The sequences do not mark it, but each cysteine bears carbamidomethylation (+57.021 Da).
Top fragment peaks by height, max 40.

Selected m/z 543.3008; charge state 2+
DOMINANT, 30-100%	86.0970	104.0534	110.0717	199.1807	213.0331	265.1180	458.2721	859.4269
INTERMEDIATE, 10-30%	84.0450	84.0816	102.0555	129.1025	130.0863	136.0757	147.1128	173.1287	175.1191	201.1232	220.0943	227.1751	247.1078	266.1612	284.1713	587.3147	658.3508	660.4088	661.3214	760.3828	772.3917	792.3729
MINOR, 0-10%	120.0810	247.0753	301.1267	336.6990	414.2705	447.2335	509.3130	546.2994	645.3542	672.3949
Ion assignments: 175.1191 is y1 +R; 458.2721 is y4 +PVS; 587.3147 is y5 +E; 658.3508 is y6 +A; 772.3917 is y7 +N; 859.4269 is y8 +S; 227.1751 is b2 +LL; 199.1807 is a2; 84.0450 is imm E-18; 86.0970 is imm L/I; 102.0555 is imm E
Matches: {"LLSNAEPVSR": "secure, 99%"}
Modifications: none; Monoisotopic mass: 1084.5877 Da; Share of listed intensity explained: 40%; Observed mass: 1084.587 Da; Residues the ladder does not order: P7-S9

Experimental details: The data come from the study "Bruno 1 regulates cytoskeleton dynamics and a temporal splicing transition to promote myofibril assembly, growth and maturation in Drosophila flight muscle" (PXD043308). Organism(s): Drosophila melanogaster. Recorded for this sample: material: flight muscle. Protease used: trypsin. The peptide ions were fragmented by HCD; the mass spectrometer was Q Exactive HF.